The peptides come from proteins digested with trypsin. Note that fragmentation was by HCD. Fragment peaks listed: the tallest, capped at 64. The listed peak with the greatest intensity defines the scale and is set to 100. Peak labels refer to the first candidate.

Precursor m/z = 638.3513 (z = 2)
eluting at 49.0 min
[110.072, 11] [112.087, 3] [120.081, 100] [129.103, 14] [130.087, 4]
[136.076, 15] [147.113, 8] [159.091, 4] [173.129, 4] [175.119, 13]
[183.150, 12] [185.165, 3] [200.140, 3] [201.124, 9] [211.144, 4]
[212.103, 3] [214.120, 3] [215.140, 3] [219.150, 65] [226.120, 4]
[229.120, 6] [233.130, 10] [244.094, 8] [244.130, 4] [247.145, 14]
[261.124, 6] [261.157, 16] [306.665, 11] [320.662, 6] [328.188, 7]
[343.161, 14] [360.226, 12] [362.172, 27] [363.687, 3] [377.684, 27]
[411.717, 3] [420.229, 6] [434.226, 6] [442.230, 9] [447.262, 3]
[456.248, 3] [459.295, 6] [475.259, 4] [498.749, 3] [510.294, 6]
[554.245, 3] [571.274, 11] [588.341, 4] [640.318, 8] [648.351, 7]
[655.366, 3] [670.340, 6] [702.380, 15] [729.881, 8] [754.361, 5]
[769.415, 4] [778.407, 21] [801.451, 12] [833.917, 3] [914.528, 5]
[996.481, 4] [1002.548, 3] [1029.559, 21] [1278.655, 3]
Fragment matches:
147.11 → y1 +K
261.16 → y2 +N
360.23 → y3 +V
459.30 → y4 +V
588.34 → y5 +E
702.38 → y6 +N
801.45 → y7 +V
914.53 → y8 +L
1029.56 → y9 +D
247.15 → b2 +FV
362.17 → b3 +D
475.26 → b4 +L
129.10 → y1-H2O
130.09 → y1-NH3
244.13 → y2-NH3
219.15 → a2
447.26 → a4
201.12 → int. DL-CO
214.12 → int. VN
229.12 → int. DL
244.09 → int. NE
328.19 → int. VDL
343.16 → int. VNE
442.23 → int. DLVN
456.25 → int. LVNE
120.08 → imm. F
Ranked matches: {"FVDLVNEVVNK": "near certain"}
Molecular formula: C58H94N14O18
Theoretical neutral mass: 1274.6871 Da
Precursor mass error: +0.8 ppm
Share of listed intensity explained: 61%
Measured neutral mass: 1274.688 Da